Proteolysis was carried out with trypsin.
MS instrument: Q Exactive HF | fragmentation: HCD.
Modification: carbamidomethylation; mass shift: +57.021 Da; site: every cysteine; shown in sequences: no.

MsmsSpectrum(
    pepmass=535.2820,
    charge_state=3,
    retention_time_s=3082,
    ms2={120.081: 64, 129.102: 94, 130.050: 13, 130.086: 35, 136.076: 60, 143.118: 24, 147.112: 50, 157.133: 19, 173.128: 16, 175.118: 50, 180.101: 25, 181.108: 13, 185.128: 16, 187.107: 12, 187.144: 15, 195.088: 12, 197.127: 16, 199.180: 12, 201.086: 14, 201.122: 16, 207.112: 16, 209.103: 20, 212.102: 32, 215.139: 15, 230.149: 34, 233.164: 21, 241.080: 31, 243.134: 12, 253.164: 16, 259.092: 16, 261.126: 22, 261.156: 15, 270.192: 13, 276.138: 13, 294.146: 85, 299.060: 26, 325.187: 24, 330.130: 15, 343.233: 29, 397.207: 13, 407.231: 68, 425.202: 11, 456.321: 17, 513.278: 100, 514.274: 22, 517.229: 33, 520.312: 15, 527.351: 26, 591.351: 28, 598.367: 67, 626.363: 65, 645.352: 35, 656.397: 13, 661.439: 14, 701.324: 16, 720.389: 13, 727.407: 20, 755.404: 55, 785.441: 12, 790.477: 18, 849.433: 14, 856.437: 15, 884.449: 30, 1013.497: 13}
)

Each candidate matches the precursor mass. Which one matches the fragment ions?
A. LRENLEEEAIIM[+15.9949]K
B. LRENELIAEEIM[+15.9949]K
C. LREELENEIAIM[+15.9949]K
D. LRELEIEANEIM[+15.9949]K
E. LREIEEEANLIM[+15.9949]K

A
Matched ions (b and y): 13 for A, 7 for B, 8 for C, 4 for D and 5 for E.

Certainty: 99%
Explained peaks:
- b4, 513.278
- y1-H2O, 129.102
- y2, 294.146
- y3, 407.231
- a5, 598.367
- b5, 626.363
- b6, 755.404
- y1, 147.112
- y1-NH3, 130.086
- y2-CH4SO, 230.149
- b7, 884.449
- y3-CH4SO, 343.233
- y5, 591.351
- y5-CH4SO, 527.351
- a6, 727.407
- b2-NH3, 253.164
- y4, 520.312
- int. EEA, 330.130
- y7, 849.433
- y2-H2O, 276.138
- y6-CH4SO, 656.397
- b2, 270.192
- y6, 720.389
- b8, 1013.497
- y7-CH4SO, 785.441